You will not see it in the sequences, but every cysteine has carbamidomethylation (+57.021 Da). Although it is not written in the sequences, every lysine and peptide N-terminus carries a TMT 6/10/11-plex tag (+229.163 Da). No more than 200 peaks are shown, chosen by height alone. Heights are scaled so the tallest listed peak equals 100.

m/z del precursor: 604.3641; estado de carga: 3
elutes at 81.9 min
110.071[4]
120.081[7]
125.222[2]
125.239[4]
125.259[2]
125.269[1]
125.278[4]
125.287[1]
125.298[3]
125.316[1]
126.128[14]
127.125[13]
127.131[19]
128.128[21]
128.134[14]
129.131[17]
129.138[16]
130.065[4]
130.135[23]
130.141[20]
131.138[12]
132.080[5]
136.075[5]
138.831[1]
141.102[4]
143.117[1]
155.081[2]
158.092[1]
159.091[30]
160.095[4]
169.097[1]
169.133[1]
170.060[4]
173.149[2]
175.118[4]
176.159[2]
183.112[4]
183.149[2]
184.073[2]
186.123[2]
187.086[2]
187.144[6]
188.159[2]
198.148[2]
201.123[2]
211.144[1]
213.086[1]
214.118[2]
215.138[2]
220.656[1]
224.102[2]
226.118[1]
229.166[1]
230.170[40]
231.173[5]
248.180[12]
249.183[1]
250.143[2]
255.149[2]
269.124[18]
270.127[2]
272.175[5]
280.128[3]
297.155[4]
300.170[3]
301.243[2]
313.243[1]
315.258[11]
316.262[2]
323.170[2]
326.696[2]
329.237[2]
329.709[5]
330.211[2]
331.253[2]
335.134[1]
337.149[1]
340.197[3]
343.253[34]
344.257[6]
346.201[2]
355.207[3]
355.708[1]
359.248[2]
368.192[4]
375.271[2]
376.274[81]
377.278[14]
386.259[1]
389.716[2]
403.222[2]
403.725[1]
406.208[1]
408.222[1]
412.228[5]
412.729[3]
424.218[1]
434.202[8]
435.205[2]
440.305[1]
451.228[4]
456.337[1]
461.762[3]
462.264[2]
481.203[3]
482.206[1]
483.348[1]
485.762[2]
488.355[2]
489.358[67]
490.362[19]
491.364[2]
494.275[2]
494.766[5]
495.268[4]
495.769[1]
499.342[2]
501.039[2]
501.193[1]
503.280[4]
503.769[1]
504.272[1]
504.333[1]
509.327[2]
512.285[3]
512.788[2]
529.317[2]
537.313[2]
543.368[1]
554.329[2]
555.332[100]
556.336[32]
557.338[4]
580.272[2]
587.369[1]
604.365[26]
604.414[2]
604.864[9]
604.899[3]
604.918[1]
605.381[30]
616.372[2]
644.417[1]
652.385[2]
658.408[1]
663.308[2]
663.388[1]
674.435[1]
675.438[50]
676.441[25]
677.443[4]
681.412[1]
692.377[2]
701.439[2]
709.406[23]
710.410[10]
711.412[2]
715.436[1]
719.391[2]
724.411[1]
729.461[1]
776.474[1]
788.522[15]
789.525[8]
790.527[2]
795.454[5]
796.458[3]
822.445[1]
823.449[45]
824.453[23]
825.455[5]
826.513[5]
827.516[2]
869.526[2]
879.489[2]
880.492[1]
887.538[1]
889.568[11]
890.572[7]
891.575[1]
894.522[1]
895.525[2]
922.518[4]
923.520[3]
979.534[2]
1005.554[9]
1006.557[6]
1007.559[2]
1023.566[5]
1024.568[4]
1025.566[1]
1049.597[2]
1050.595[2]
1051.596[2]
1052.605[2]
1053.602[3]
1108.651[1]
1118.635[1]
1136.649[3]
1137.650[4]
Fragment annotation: 555.332 b3; 376.274 y1; 489.358 y2; 675.438 y3; 823.449 b6; 230.170 whole tag; 343.253 b1; 556.336 b3 isotope; 159.091 immonium W; 604.365 parent+++; 676.441 y3 isotope; 709.406 b5; 824.453 b6 isotope; 130.135 reporter ion; 128.128 reporter ion; 130.141 reporter ion; 490.362 y2 isotope; 127.131 reporter ion; 269.124 internal PGN; 129.131 reporter ion; 129.138 reporter ion; 788.522 y4; 377.278 y1 isotope; 128.134 reporter ion; 126.128 reporter ion; 127.125 reporter ion; 131.138 reporter ion; 315.258 a1; 889.568 y5; 710.410 b5 isotope; 1005.554 b8-H2O; 789.525 y4 isotope; 890.572 y5 isotope; 1006.557 b8-H2O isotope; 187.144 internal TL-CO; 344.257 b1 isotope; 272.175 internal LW-CO; 795.454 a6; 1023.566 b8; 825.455 b6 2nd isotope; 231.173 whole tag isotope; 329.709 y3-NH3++; 557.338 b3 2nd isotope; 922.518 b7; 677.443 y3 2nd isotope; 183.112 internal VT-H2O; 368.192 internal PGNV; 1024.568 b8 isotope; 160.095 immonium W isotope; 1137.650 b9 isotope; 1136.649 b9; 481.203 internal PDPGN; 300.170 internal LW; 796.458 a6 isotope; 923.520 b7 isotope; 270.127 internal PGN isotope; 201.123 internal VT; 1007.559 b8-H2O 2nd isotope; 155.081 internal PG; 711.412 b5 2nd isotope; 359.248 y1-NH3; 491.364 y2 2nd isotope; 316.262 a1 isotope; 186.123 internal NV-CO; 215.138 internal TL; 330.211 y3-NH3++ isotope; 580.272 internal PDPGNV; 895.525 a7 isotope; 214.118 internal NV; 652.385 b4; 790.527 y4 2nd isotope; 894.522 a7; 891.575 y5 2nd isotope; 1118.635 b9-H2O; 658.408 y3-NH3; 440.305 b2; 1025.566 b8 2nd isotope; 681.412 a5; 1108.651 a9; 482.206 internal PDPGN isotope; 213.086 internal PD
Peptide call: IPDPGNVTLWLK (prob. 0.99)
Chemical formula: C80[13C]8H141N17[15N]2O21
Calculated mass: 1810.0759 Da
Error: -3.0 ppm
Bonds covered: 11 of 11
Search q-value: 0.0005
Protein: Oxaloacetate tautomerase FAHD1, mitochondrial (FAHD1, A0A8C4ZTD8)
Taxon: Gadus morhua
Neutral mass: 1810.070 Da
Order taken from the database: none
Likely interfering peptide: LTVTGVSVPLLQLSR [z=3] - 175.118 y1; 543.368 b3; 616.372 y5; 644.417 b4; 701.439 b5; 729.461 y6; 826.513 y7; 887.538 b7

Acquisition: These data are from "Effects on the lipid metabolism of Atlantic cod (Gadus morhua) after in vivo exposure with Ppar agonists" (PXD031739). The sample is from Gadus morhua. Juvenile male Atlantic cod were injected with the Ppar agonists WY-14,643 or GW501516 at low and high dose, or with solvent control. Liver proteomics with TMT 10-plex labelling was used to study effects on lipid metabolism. The sample: material: liver. The peptides result from digestion with trypsin. MS/MS on Q Exactive, fragmentation by HCD.